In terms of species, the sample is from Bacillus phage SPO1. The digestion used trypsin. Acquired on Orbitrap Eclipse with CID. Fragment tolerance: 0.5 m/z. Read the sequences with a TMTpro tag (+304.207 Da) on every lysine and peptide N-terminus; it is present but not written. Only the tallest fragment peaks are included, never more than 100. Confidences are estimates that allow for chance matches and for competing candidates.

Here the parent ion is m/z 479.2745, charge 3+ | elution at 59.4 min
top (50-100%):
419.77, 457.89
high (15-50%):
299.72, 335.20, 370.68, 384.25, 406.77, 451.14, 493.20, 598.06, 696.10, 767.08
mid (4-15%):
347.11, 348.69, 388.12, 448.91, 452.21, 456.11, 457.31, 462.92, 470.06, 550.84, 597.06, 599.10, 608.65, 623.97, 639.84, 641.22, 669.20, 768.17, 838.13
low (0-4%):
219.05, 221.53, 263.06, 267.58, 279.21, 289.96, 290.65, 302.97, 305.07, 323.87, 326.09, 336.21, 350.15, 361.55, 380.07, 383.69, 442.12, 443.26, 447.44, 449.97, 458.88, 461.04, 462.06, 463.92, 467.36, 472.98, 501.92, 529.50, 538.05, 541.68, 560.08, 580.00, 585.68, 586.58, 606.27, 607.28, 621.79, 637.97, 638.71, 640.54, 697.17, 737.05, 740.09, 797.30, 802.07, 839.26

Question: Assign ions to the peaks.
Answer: 419.77 is b5++, 335.20 is y3++, 451.14 is y1, 299.72 is y2++, 384.25 is b4++, 370.68 is y4++, 493.20 is b6++, 598.06 is y2, 767.08 is b4, 696.10 is b3, 838.13 is b5, 768.17 is b4 iso1, 669.20 is y3, 597.06 is b2, 452.21 is y1 iso1, 599.10 is y2 iso1, 697.17 is b3 iso1

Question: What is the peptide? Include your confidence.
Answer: EYVAAM(ox)K, probability 0.99

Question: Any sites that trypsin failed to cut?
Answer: It has none.

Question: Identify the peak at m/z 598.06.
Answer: m/z 598.06: y2, the last 2 residues (MK), charge 1+.